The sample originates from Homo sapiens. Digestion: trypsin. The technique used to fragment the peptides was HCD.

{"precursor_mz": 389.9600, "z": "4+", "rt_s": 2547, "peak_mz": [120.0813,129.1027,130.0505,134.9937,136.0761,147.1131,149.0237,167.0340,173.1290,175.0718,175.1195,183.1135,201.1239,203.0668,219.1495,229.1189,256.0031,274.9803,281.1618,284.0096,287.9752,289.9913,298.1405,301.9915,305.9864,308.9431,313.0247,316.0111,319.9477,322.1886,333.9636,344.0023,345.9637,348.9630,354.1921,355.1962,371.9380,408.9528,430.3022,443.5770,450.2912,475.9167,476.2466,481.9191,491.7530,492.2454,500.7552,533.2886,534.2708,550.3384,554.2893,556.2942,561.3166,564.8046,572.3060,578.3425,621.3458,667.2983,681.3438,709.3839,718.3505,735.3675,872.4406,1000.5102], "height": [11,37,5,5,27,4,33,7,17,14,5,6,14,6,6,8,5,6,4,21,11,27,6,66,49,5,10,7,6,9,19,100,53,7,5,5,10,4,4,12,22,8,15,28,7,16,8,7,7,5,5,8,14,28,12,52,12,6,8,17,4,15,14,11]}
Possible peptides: {"IDSIKQYMQFRK": 0.90}
Formula: C70H113N19O19S
Monoisotopic mass: 1555.8181 Da
Precursor mass error: -4.6 ppm
Explained intensity: 34%
Protein match: Cyclic nucleotide-gated channel alpha-3 (CNGA3, Q16281)
Position in protein: 417-428
Precursor neutral mass: 1555.811 Da
Labelled peaks:
  147.1131 y1
  578.3425 y4
  709.3839 y5
  355.1962 y5 2+
  872.4406 y6
  1000.5102 y7
  500.7552 y7 2+
  564.8046 y8 2+
  621.3458 y9 2+
  443.5770 y10 3+
  481.9191 y11 3+
  229.1189 b2
  129.1027 y1-H2O
  561.3166 y4-NH3
  281.1618 y4-NH3 2+
  492.2454 y7-NH3 2+
  556.2942 y8-NH3 2+
  298.1405 b3-H2O
  201.1239 a2
  120.0813 immonium F
  136.0761 immonium Y